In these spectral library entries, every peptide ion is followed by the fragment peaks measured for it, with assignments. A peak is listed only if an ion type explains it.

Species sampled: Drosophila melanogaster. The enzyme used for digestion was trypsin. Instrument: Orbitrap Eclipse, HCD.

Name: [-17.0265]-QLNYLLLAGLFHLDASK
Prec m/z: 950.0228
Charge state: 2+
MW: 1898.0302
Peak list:
* 197.128: 57 a2
* 199.180: 48 internal-LL-CO
* 225.123: 45 b2
* 227.175: 59 internal-LL
* 233.164: 79 internal-LF-CO
* 234.144: 55 y2
* 261.160: 56 internal-LF
* 300.155: 147 internal-LDA
* 305.182: 63 y3
* 339.165: 744 b3
* 420.208: 79 y4
* 474.234: 588 a4
* 502.229: 999 b4
* 533.293: 81 y5
* 615.312: 625 b5
* 670.351: 182 y6
* 728.396: 240 b6
* 817.418: 139 y7
* 987.523: 404 y9
* 1058.560: 541 y10
* 1171.645: 449 y11
* 1284.729: 296 y12
* 1397.811: 122 y13
//
Confidence: confident, 99%

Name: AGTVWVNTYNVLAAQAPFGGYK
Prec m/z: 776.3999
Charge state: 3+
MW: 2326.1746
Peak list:
* 159.091: 77 immonium W
* 169.097: 42 internal-AP
* 173.128: 41 internal-TV-CO
* 185.128: 54 internal-LA
* 186.123: 38 internal-VN-CO
* 200.102: 97 internal-AQ
* 201.123: 37 internal-TV
* 212.102: 125 b3-H2O
* 214.118: 41 internal-VN
* 230.113: 123 b3
* 271.140: 89 internal-AAQ
* 278.113: 46 internal-YN
* 286.155: 56 internal-VW
* 301.188: 38 a4
* 311.171: 131 b4-H2O
* 329.181: 74 b4
* 334.673: 99 y6++
* 342.177: 42 internal-AAQA
* 367.198: 59 y3
* 424.219: 150 y4
* 487.265: 38 a5
* 493.204: 103 internal-NTYN
* 497.249: 53 b5-H2O
* 515.261: 101 b5
* 522.234: 62 internal-PFGGY
* 571.287: 79 y5
* 596.318: 113 b6-H2O
* 614.330: 113 b6
* 668.339: 999 y6
* 739.376: 601 y7
* 811.406: 44 b8-H2O
* 829.417: 48 b8
* 850.409: 232 y8-NH3
* 867.434: 223 y8
* 938.471: 487 y9
* 974.473: 54 b9-H2O
* 992.483: 109 b9
* 1009.508: 612 y10
* 1088.514: 61 b10-H2O
* 1089.505: 109 b10-NH3
* 1106.524: 219 b10
* 1122.591: 242 y11
* 1187.584: 79 b11-H2O
* 1188.576: 84 b11-NH3
* 1205.593: 317 b11
* 1335.704: 71 y13
//
Confidence: confident, 99%

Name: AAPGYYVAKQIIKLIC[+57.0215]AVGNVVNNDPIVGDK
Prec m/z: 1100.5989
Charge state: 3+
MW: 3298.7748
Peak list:
* 183.149: 51 internal-PI-CO
* 211.144: 64 internal-PI
* 242.150: 50 internal-QI
* 310.213: 56 internal-PIV
* 318.145: 218 internal-PGY
* 319.161: 224 y3
* 331.143: 49 internal-C[+57.0215]AV
* 355.234: 56 internal-QII
* 418.229: 280 y4
* 432.224: 56 a5
* 460.219: 70 b5
* 481.208: 175 internal-PGYY
* 482.260: 71 internal-PIVGD
* 580.276: 159 internal-PGYYV
* 623.280: 66 b6
* 628.366: 999 y6
* 651.313: 129 internal-PGYYVA
* 722.349: 106 b7
* 743.392: 85 y7
* 793.387: 52 b8
* 857.435: 104 y8
* 971.476: 268 y9
* 1049.537: 69 b10
* 1070.545: 356 y10
* 1162.621: 107 b11
* 1169.613: 94 y11
* 1275.707: 147 b12
* 1283.656: 133 y12
* 1340.674: 374 y13
* 1439.747: 156 y14
* 1510.780: 105 y15
* 1670.808: 131 y16
* 1671.815: 149 y16 isotope
* 1783.890: 74 y17
//
Confidence: confident, 99%

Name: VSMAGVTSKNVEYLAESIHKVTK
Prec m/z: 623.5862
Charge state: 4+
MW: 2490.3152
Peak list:
* 159.113: 460 y4+++
* 175.090: 146 internal-MA-CO
* 187.108: 432 b2
* 191.085: 296 internal-SM-CO
* 203.085: 144 internal-MA
* 216.135: 125 internal-SK
* 219.080: 249 internal-SM
* 248.161: 253 y2
* 260.107: 161 internal-MAG
* 300.139: 279 b3-H2O
* 347.229: 183 y3
* 475.324: 244 y4
* 506.794: 242 y9++
* 612.384: 433 y5
* 644.867: 156 y11++
* 649.691: 147 y17+++
* 701.721: 250 y19+++
* 725.399: 370 y20+++
* 725.468: 183 y6
* 769.080: 194 y21+++
* 798.091: 258 y22+++
* 812.500: 472 y7
* 879.989: 130 y15++
* 923.515: 248 y16++
* 941.541: 594 y8
* 974.032: 502 y17++
* 1012.579: 999 y9
* 1052.077: 232 y19++
* 1087.594: 228 y20++
* 1125.663: 308 y10
* 1288.727: 227 y11
* 1417.771: 157 y12
//
Confidence: confident, 99%